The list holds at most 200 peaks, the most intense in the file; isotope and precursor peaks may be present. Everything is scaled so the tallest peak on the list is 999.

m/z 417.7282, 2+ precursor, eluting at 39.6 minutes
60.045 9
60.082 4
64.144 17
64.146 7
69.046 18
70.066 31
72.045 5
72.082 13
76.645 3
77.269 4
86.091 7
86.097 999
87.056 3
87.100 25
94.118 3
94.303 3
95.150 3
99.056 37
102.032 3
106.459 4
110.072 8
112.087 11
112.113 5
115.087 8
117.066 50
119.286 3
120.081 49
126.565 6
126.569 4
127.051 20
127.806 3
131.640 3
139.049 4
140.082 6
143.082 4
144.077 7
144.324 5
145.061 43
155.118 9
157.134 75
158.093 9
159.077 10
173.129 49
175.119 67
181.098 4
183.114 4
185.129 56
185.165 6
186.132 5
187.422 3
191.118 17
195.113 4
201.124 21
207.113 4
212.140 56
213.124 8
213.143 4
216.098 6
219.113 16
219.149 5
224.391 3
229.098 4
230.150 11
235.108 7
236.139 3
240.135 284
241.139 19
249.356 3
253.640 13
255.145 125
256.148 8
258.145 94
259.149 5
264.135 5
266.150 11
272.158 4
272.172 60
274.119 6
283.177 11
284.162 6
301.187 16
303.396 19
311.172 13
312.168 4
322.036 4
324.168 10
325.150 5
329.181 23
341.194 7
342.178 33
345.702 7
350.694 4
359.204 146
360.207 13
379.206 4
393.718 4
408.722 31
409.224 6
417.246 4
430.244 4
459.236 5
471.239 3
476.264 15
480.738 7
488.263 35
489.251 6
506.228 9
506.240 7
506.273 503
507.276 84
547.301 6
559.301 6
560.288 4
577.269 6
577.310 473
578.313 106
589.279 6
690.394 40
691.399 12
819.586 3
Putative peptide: GSLAFSPR - high, 99%
Chemical formula: C37H59N11O11
Error: +2.7 ppm
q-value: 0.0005
Protein's organism: Methanococcus maripaludis
Residues the ladder does not order: G1-S2
Peak labels:
- Imm-S, 60.045
- Imm-P, 70.066
- Imm-L/I, 86.097
- Imm-L/I 13C, 87.100
- Imm-R-NH3, 112.087
- a2, 117.066
- Imm-F, 120.081
- b2-H2O, 127.051
- b2, 145.061
- LA-CO internal, 157.134
- y1-NH3, 158.093
- SL-CO internal, 173.129
- y1, 175.119
- SL-H2O internal, 183.114
- LA internal, 185.129
- LA internal 13C, 186.132
- AF-CO internal, 191.118
- SL internal, 201.124
- FS-CO internal, 207.113
- AF internal, 219.113
- a3, 230.150
- FS internal, 235.108
- b3-H2O, 240.135
- b3-H2O 13C, 241.139
- y4²⁺, 253.640
- y2-NH3, 255.145
- y2-NH3 13C, 256.148
- b3, 258.145
- b3 13C, 259.149
- y2, 272.172
- a4, 301.187
- b4-H2O, 311.172
- b4, 329.181
- y3-H2O, 341.194
- y3-NH3, 342.178
- y6²⁺, 345.702
- y3, 359.204
- y3 13C, 360.207
- precursor-H2O²⁺, 408.722
- precursor-H2O²⁺ 13C, 409.224
- y4-H2O, 488.263
- y4-NH3, 489.251
- y4, 506.273
- y4 13C, 507.276
- y5-H2O, 559.301
- y5-NH3, 560.288
- y5, 577.310
- y5 13C, 578.313
- y6, 690.394
- y6 13C, 691.399

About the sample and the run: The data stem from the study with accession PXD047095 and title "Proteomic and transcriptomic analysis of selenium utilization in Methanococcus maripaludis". Organism(s): Methanococcus maripaludis. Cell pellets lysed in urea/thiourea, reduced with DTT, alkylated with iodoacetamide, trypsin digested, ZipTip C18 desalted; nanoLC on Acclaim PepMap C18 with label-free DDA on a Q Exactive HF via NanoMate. Proteolysis was carried out with trypsin. Acquired with HCD fragmentation.